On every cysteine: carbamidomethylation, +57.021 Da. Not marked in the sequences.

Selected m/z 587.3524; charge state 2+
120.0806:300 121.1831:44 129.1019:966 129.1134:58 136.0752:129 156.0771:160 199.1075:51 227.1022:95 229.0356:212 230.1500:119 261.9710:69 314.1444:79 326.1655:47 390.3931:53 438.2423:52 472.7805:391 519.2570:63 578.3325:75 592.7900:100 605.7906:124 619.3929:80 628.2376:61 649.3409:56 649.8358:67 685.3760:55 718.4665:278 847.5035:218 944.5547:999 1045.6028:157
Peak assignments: 619.39 (y5) | 718.47 (y6) | 847.50 (y7) | 944.55 (y8) | 472.78 (y8++) | 1045.60 (y9) | 230.15 (b2) | 199.11 (internal TP) | 227.10 (internal PE) | 120.08 (F immonium) | 129.11 (R immonium)
Top hit: KTPEVIRLFA
Certainty: 0.99
Other possibilities: none found
PTMs: none
Elemental formula: C55H92N14O14
Theoretical neutral mass: 1172.6917 Da
Cleavages seen: 5 of 9
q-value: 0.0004
From protein: Protein LZIC (LZIC, Q8WZA0)
Protein positions: 90-99
Organism: Homo sapiens
Neutral mass: 1172.690 Da
Order not shown by the fragments: I6-A10

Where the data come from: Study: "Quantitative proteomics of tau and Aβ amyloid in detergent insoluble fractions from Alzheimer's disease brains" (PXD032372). Source species: Homo sapiens. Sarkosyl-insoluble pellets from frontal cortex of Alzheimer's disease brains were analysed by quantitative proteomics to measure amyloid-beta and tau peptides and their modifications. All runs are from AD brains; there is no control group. The sample: material: frontal cortex; clinical group: Alzheimer's disease. The protease here was Lys-N. How were the spectra acquired? On Orbitrap Eclipse, using HCD.